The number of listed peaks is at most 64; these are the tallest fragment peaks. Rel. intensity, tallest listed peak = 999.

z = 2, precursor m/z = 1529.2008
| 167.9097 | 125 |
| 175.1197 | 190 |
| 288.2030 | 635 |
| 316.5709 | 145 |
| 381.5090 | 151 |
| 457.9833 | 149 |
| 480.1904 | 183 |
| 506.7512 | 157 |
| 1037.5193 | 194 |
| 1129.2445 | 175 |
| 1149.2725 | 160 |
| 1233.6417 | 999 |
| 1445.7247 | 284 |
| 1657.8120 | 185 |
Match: SYNNIFTTSNEEPDPDPVQELTYDLR
Chance of being right: 0.60
Next best: none
Annotation: [(175.1197, "y1"), (288.2030, "y2"), (1037.5193, "y8"), (1233.6417, "y10"), (1445.7247, "y12"), (1657.8120, "y14")]

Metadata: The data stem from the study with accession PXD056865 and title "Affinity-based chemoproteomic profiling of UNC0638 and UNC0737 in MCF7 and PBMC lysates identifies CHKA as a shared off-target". The biological material was derived from Homo sapiens. Conditions of this sample: strain: MCF7; material: whole cell lysate; extract: affinity pull-down on immobilised UNC0965 (biotinylated UNC0638). Proteolytic enzyme: trypsin. Measurements were performed with Q Exactive as the instrument. Charge deconvolution was applied to those fragments whose charge was readable.